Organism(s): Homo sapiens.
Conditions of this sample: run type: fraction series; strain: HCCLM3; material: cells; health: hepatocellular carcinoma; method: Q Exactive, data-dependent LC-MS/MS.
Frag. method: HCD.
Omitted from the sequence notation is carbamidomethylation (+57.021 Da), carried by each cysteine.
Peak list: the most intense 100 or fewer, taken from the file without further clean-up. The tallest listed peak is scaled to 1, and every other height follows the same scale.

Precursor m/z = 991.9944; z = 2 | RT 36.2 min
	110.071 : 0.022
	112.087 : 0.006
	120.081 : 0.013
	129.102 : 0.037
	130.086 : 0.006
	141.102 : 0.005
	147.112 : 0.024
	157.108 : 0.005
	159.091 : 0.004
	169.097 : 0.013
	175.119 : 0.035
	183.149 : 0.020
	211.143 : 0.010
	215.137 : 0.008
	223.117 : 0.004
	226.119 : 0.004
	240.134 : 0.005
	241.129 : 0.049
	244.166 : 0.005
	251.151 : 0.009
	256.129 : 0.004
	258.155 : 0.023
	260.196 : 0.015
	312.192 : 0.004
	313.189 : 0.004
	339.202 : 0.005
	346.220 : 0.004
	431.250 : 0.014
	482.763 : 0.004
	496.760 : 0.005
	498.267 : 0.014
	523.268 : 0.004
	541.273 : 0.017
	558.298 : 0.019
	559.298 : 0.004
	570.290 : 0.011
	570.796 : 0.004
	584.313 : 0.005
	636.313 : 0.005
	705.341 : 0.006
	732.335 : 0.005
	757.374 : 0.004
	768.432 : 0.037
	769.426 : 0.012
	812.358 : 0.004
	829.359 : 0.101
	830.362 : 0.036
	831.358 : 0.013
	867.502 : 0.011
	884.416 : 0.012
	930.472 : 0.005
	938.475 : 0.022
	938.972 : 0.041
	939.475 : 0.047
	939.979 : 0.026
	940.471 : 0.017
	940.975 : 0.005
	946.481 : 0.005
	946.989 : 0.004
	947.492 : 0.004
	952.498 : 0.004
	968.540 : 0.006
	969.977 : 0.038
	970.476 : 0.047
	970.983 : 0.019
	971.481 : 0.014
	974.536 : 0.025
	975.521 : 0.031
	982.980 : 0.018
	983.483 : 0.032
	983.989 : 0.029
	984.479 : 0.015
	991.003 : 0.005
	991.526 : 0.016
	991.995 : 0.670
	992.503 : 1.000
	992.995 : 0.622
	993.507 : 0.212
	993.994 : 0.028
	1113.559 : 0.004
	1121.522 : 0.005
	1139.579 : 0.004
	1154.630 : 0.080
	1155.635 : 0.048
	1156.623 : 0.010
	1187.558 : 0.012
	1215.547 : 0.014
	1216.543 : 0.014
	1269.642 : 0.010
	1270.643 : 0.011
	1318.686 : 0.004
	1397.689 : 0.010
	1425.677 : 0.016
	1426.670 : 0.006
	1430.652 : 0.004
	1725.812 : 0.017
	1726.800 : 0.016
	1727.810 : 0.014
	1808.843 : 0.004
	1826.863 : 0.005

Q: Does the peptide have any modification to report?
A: No, nothing to report.

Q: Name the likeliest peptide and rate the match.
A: {"TRPACQDWTVPLPASAGR": "99%"}

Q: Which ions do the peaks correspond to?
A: 112.09: imm(R-NH3), 141.10: PA-CO internal, 157.11: y1-H2O, 159.09: imm(W), 169.10: PA internal, 175.12: y1, 183.15: PL-CO internal, 211.14: PL internal, 241.13: b2-NH3, 256.13: PAS internal, 258.16: b2, 541.27: y6-NH3, 558.30: y6, 559.30: y6 isotope, 768.43: y8, 829.36: b7, 830.36: b7 isotope, 831.36: b7 2nd isotope, 867.50: y9, 968.54: y10, 982.98: parent-H2O²⁺, 983.48: parent-NH3²⁺, 983.99: parent-NH3²⁺ isotope, 992.00: parent²⁺, 992.50: parent²⁺ isotope, 1154.63: y11, 1155.64: y11 isotope, 1187.56: a10, 1215.55: b10, 1216.54: b10 isotope, 1269.64: y12, 1270.64: y12 isotope, 1397.69: y13, 1425.68: b12, 1426.67: b12 isotope, 1725.81: y16, 1808.84: b17

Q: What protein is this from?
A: Rho guanine nucleotide exchange factor 5 (ARHGEF5, Q12774), residues 878 to 895.